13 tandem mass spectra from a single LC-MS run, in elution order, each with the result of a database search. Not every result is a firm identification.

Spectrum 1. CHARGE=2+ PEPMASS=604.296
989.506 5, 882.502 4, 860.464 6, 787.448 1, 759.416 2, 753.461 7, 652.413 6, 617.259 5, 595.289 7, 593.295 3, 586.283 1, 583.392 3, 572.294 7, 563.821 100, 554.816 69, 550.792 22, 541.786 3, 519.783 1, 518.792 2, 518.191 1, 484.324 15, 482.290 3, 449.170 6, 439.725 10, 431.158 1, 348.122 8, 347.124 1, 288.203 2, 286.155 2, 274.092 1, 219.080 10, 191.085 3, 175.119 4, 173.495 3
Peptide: no confident match

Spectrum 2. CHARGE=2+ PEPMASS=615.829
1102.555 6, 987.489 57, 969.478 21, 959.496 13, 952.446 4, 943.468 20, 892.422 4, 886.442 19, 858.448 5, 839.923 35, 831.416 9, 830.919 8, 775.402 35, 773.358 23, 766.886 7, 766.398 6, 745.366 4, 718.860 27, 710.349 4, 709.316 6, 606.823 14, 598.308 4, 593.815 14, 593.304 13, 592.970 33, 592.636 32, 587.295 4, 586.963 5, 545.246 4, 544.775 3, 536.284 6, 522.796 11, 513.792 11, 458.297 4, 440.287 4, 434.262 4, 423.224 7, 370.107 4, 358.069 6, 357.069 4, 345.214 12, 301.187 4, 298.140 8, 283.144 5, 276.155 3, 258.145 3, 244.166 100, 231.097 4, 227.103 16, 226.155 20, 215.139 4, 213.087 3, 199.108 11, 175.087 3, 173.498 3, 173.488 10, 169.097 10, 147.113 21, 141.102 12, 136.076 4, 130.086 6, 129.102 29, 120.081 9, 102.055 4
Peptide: GEW(+15.99)RVEITPK (75%)
Peak assignments:
mz,ion
147.113,y1
244.166,y2
345.214,y3
458.297,y4
522.796,y8^2+
545.246,b4
773.358,b6
886.442,b7
987.489,b8
129.102,y1-H2O
130.086,y1-NH3
226.155,y2-H2O
440.287,y4-H2O
513.792,y8-H2O^2+
969.478,b8-H2O
745.366,a6
858.448,a7
959.496,a8
606.823,parent-H2O^2+
587.295,int. EW(+15.99)RV
102.055,Imm-E

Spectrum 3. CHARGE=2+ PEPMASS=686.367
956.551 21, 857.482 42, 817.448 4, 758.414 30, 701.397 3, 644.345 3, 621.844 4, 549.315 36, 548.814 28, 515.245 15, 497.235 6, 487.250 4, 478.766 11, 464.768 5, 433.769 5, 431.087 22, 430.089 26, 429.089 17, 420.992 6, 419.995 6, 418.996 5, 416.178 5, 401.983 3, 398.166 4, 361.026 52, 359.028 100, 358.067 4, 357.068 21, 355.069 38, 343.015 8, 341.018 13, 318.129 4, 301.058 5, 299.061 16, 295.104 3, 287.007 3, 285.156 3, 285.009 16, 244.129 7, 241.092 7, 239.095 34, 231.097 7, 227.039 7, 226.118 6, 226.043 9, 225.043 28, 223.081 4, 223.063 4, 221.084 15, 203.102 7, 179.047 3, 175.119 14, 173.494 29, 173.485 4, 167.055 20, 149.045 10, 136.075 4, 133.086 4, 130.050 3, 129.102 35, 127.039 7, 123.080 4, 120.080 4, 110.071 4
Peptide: DGDKVVGVQLADR (90%)
Peak assignments:
mz,ion
175.119,y1
701.397,y6
758.414,y7
857.482,y8
956.551,y9
416.178,b4
515.245,b5
398.166,b4-H2O
497.235,b5-H2O
487.250,a5

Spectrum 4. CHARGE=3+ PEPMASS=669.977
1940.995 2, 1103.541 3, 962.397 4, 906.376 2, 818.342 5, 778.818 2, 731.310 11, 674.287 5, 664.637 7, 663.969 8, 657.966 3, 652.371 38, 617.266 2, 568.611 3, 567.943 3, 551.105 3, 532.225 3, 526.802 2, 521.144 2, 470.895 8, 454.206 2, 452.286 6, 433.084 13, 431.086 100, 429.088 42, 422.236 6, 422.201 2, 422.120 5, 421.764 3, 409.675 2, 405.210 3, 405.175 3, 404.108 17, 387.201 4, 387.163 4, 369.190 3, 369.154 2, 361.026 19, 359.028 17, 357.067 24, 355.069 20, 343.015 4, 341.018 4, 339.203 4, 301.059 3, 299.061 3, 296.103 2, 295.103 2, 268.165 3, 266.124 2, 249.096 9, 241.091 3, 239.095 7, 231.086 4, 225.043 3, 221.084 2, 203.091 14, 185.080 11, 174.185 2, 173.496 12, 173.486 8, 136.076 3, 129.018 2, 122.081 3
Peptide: GPLAIDAGSYTGSSGGYNSPH (90%)
Peak assignments:
mz,ion
454.206,y4
617.266,y5
674.287,y6
731.310,y7
818.342,y8
409.675,y8^2+
962.397,y10
532.225,y11^2+
778.818,y16^2+
268.165,b3
339.203,b4
452.286,b5
1103.541,b12
663.969,parent-H2O^3+
136.076,Imm-Y

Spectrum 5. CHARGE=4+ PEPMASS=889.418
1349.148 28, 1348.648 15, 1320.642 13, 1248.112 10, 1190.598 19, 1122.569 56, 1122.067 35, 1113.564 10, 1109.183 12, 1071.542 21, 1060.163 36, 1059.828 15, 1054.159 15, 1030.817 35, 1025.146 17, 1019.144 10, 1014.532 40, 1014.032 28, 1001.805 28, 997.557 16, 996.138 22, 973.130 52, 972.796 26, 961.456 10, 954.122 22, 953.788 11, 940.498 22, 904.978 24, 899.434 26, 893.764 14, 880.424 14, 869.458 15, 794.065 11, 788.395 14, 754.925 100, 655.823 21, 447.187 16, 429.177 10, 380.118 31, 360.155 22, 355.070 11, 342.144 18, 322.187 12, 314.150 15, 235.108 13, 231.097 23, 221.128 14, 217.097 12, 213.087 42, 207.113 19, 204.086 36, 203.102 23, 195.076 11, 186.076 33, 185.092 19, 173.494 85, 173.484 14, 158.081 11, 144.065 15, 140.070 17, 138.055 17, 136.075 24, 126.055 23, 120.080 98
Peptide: ETFSSSGYGGSDHTDFAANDGGQRLP(+15.99)GKGWIAPR (65%); ETFSSSGYGGSDHTDFAANDGGQRLPGKGW(+15.99)IAPR (5%)
Same sequence; the site is what is uncertain.
Peak assignments (first sequence):
mz,ion
997.557,y9
754.925,y14^2+
869.458,y16^2+
904.978,y17^2+
940.498,y18^2+
1014.032,y19^2+
1071.542,y20^2+
1122.067,y21^2+
1190.598,y22^2+
794.065,y22^3+
1248.112,y23^2+
880.424,y25^3+
1348.648,y26^2+
899.434,y26^3+
953.788,y27^3+
972.796,y28^3+
1001.805,y29^3+
1030.817,y30^3+
1059.828,y31^3+
231.097,b2
1113.564,y21-NH3^2+
213.087,b2-H2O
360.155,b3-H2O
447.187,b4-H2O
203.102,a2
207.113,int. FS-CO
217.097,int. FS-H2O
235.108,int. FS
120.080,Imm-F
136.075,Imm-Y
954.122,y27^3+ isotope
973.130,y28^3+ isotope
1014.532,y19^2+ isotope
1060.163,y31^3+ isotope
1122.569,y21^2+ isotope
1349.148,y26^2+ isotope

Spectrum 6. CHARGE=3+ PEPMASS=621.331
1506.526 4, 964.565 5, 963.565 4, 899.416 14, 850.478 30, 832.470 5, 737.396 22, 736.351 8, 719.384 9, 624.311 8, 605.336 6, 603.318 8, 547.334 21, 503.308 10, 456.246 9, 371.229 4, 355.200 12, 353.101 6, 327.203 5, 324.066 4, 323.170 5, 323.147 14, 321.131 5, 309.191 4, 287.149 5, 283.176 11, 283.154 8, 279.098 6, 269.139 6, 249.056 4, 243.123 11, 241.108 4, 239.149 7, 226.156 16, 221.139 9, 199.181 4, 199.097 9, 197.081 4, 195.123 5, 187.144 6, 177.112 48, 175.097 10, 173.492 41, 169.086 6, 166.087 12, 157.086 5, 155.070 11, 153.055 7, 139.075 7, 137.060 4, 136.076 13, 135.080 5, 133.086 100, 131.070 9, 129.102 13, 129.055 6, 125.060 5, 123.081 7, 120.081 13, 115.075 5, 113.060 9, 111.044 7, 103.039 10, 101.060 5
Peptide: TIAHNSLLIYDPKETF (90%)
Peak assignments:
mz,ion
166.087,y1
736.351,y6
899.416,y7
624.311,b6
737.396,b7
850.478,b8
963.565,b9
603.318,y5-H2O
719.384,b7-H2O
832.470,b8-H2O
187.144,a2
323.147,int. AHN
355.200,int. PKE
456.246,int. PKET
120.081,Imm-F
136.076,Imm-Y

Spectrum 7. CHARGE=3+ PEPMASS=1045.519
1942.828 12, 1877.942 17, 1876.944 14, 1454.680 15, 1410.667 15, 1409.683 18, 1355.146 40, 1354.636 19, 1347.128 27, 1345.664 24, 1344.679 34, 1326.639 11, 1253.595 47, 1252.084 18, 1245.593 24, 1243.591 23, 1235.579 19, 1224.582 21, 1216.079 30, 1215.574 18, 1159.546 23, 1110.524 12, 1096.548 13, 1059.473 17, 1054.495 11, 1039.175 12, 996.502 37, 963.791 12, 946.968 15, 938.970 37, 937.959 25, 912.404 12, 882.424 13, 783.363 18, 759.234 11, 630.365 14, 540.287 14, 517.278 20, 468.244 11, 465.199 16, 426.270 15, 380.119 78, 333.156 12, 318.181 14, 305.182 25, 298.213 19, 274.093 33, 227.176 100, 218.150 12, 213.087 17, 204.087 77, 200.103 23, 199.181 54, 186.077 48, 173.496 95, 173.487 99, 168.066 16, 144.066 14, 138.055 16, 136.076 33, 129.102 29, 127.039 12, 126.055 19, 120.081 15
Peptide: ILAQGFGP(+15.99)DNQTPDYTYLKGDITAAYSAK (35%)
Peak assignments:
mz,ion
218.150,y2
305.182,y3
468.244,y4
996.502,y10
1876.944,y17
938.970,y17^2+
1110.524,y20^2+
1224.582,y22^2+
1326.639,y24^2+
1355.146,y25^2+
1454.680,y27^2+
227.176,b2
298.213,b3
426.270,b4
630.365,b6
129.102,y1-H2O
1159.546,y21-NH3^2+
1215.574,y22-H2O^2+
1216.079,y22-NH3^2+
1410.667,y26-NH3^2+
199.181,a2
333.156,int. QGF
120.081,Imm-F
136.076,Imm-Y
1877.942,y17 isotope

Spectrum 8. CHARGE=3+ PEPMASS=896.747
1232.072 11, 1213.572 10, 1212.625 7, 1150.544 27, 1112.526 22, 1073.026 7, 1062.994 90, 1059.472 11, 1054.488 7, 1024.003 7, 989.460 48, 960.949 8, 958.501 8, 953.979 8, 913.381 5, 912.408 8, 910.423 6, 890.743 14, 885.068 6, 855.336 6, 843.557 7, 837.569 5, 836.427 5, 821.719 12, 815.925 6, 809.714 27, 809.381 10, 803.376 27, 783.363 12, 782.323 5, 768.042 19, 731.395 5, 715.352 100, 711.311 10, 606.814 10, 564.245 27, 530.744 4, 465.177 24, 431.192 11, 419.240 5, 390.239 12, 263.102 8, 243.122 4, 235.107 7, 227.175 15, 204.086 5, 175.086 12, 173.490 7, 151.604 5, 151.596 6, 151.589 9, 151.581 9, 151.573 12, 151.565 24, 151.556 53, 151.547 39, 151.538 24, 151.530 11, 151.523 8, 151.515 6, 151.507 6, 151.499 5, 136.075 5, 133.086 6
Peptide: DFW(+15.99)VFGTNYTNDPKPGTDEALER (40%)
Peak assignments:
mz,ion
1212.625,y11
606.814,y11^2+
910.423,y16^2+
960.949,y17^2+
989.460,y18^2+
1062.994,y19^2+
1112.526,y20^2+
1213.572,y21^2+
809.381,y21^3+
263.102,b2
465.177,b3
564.245,b4
711.311,b5
1054.488,y19-NH3^2+
235.107,a2
890.743,parent-H2O^3+
136.075,Imm-Y
809.714,y21^3+ isotope

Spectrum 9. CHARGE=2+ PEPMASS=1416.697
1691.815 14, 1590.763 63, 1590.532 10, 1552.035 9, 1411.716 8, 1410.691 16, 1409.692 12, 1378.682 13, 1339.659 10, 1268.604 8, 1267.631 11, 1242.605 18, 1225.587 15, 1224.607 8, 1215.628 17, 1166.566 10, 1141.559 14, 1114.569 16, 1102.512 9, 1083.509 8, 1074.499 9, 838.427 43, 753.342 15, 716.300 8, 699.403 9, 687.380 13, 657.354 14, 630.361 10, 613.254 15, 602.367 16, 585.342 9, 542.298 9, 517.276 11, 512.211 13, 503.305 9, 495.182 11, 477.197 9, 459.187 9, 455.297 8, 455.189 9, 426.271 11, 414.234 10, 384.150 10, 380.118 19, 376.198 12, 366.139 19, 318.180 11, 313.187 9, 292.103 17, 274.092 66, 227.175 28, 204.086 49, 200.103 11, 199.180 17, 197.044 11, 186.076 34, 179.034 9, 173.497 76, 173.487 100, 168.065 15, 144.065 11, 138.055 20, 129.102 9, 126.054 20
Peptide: ILAQGFGPDNQTPDYTYLKGDITAAY (90%)
Peak assignments:
mz,ion
838.427,y8
1114.569,y10
1215.628,y11
1378.682,y12
1590.763,y14
1691.815,y15
227.175,b2
426.271,b4
630.361,b6
687.380,b7
1141.559,b11
1242.605,b12
1339.659,b13
1224.607,b12-H2O
1225.587,b12-NH3
199.180,a2
602.367,a6
313.187,int. LAQ
384.150,int. GPDN
414.234,int. LKGD
455.189,int. PDNQ
477.197,int. TPDY
753.342,int. PDYTYL

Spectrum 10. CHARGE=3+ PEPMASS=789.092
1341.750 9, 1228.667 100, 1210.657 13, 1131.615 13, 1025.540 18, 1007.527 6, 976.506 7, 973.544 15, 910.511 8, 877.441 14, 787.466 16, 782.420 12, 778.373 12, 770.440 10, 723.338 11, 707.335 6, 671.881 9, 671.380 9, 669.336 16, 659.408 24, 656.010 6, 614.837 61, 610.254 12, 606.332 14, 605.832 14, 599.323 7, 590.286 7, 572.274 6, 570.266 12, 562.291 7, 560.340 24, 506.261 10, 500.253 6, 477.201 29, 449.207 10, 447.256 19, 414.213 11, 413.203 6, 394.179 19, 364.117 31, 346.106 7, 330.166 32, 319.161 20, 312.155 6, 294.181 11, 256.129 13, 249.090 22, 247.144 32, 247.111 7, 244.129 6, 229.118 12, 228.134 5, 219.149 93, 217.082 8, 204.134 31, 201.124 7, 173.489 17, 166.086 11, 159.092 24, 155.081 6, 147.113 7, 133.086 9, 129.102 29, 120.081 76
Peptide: DAKVPAAMIVFDKVVASNPDFK isolated at M+3 (90%)
Peak assignments:
mz,ion
147.113,y1
294.181,y2
506.261,y4
707.335,y6
778.373,y7
877.441,y8
976.506,y9
129.102,y1-H2O
247.144,b5-H2O^2+
120.081,Imm-F

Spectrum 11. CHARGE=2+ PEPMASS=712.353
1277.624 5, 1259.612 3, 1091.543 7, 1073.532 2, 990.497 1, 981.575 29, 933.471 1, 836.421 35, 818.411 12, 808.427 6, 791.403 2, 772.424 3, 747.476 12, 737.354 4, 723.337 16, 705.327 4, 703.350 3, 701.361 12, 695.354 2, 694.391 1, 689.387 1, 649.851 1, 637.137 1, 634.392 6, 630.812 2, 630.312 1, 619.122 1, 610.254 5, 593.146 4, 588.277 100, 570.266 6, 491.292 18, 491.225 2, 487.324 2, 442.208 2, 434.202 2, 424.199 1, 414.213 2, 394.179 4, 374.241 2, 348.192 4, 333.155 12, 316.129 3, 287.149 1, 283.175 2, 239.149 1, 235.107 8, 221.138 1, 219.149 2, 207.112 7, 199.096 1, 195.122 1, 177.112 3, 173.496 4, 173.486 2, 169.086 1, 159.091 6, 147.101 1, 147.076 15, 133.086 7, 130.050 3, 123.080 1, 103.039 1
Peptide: FVM(+15.99)TDLLPGTWQ (99%)
Peak assignments:
mz,ion
147.076,y1
333.155,y2
434.202,y3
491.225,y4
588.277,y5
701.361,y6
394.179,b3
610.254,b5
723.337,b6
836.421,b7
933.471,b8
990.497,b9
1091.543,b10
1277.624,b11
130.050,y1-NH3
316.129,y2-NH3
570.266,y5-H2O
705.327,b6-H2O
772.424,b7-CH4SO
818.411,b7-H2O
1073.532,b10-H2O
1259.612,b11-H2O
219.149,a2
808.427,a7
703.350,parent-H2O^2+
442.208,int. PGTW
159.091,Imm-W

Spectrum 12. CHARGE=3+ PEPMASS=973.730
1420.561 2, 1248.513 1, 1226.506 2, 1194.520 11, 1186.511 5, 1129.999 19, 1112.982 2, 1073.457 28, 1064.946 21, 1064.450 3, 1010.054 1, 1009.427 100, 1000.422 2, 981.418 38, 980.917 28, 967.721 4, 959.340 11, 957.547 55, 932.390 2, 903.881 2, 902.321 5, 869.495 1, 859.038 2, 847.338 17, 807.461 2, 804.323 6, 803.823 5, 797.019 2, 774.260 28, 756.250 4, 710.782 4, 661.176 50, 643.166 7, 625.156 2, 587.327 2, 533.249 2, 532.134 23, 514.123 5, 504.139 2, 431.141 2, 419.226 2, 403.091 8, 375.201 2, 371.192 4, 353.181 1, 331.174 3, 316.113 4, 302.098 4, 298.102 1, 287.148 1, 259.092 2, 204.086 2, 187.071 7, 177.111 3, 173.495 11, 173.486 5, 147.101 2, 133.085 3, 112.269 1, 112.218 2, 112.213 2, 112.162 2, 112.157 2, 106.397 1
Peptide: C(+39.99)SDGEELQGPGLSWGDFGDWSDHC(+57.02)PK (35%)
Peak assignments:
mz,ion
1248.513,y10
1420.561,y12
710.782,y12^2+
803.823,y13^2+
847.338,y14^2+
903.881,y15^2+
932.390,y16^2+
980.917,y17^2+
1009.427,y18^2+
1073.457,y19^2+
1129.999,y20^2+
1194.520,y21^2+
403.091,b4
532.134,b5
661.176,b6
774.260,b7
902.321,b8
959.340,b9
1226.506,b12
1000.422,y18-H2O^2+
1064.450,y19-H2O^2+
1064.946,y19-NH3^2+
514.123,b5-H2O
643.166,b6-H2O
756.250,b7-H2O
504.139,a5
967.721,parent-H2O^3+
187.071,int. GE
259.092,int. EE
298.102,int. GEE-H2O
302.098,int. DGE
316.113,int. GEE
353.181,int. ELQ-H2O
371.192,int. ELQ
431.141,int. DGEE
804.323,y13^2+ isotope
981.418,y17^2+ isotope

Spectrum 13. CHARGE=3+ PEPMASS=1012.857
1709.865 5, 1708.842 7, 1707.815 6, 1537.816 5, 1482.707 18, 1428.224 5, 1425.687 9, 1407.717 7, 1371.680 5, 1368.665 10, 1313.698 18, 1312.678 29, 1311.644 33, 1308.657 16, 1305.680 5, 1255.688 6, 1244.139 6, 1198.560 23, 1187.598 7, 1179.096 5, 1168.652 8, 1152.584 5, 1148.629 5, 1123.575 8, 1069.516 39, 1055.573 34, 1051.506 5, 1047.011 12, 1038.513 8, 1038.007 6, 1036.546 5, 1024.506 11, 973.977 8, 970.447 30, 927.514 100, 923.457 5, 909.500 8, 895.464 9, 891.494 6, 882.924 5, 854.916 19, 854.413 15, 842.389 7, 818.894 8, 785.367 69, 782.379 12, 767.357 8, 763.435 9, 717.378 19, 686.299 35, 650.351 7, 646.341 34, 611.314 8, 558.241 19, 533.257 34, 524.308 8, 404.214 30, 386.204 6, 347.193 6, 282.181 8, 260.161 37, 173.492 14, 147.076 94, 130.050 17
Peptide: VPSEGAYDIILPRATANSQVM(+15.99)GSANSTLR isolated at M+2 (40%)
Peak assignments:
mz,ion
1051.506,y10
1311.644,y25^2+
1187.598,b23^2+
1179.096,b23-NH3^2+

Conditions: Proteins were proteolysed with trypsin. Fragmentation was carried out by HCD, with Orbitrap Fusion as the instrument.